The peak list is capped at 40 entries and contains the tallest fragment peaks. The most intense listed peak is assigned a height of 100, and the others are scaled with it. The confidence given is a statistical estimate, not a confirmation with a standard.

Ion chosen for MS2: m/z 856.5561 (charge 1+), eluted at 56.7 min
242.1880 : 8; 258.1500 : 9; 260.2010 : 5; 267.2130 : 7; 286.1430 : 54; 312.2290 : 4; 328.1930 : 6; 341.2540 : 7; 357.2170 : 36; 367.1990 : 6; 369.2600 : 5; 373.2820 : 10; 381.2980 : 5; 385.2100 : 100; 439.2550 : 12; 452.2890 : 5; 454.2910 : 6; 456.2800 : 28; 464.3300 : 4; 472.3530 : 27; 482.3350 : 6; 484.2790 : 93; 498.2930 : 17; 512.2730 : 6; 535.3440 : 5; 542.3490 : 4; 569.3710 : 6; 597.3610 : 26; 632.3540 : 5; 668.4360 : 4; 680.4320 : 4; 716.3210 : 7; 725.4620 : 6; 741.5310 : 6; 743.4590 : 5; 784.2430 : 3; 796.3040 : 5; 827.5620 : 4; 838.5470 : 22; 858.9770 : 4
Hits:
1. DGLVVLKI - firm
PTMs: none | Molecular formula: C40H73N9O11 | Calculated mass: 855.5430 Da | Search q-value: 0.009 | Source protein: Eukaryotic translation initiation factor 3 subunit H (EIF3H, O15372) | Organism: Homo sapiens | Precursor neutral mass: 855.549 Da | Stretches of unproven order: G2-L3
Fragment assignments:
mz,ion
260.2010,y2
373.2820,y3
472.3530,y4
741.5310,y7
286.1430,b3
385.2100,b4
484.2790,b5
597.3610,b6
725.4620,b7
242.1880,y2-H2O
367.1990,b4-H2O
258.1500,a3
357.2170,a4
456.2800,a5
569.3710,a6
838.5470,precursor-H2O
312.2290,LVV internal
341.2540,VLK internal

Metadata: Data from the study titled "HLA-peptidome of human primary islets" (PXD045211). This one is from Homo sapiens. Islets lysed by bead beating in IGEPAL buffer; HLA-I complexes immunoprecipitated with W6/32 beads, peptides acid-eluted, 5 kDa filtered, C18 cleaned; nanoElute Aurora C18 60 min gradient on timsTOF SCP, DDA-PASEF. Sample conditions: material: pancreatic islets; clinical group: non-diabetic donor; treatment: none (untreated); extract: HLA class I-bound peptides (W6/32 immunoprecipitation). Take into account that no protease digestion was applied to these peptides. Instrument used: timsTOF SCP.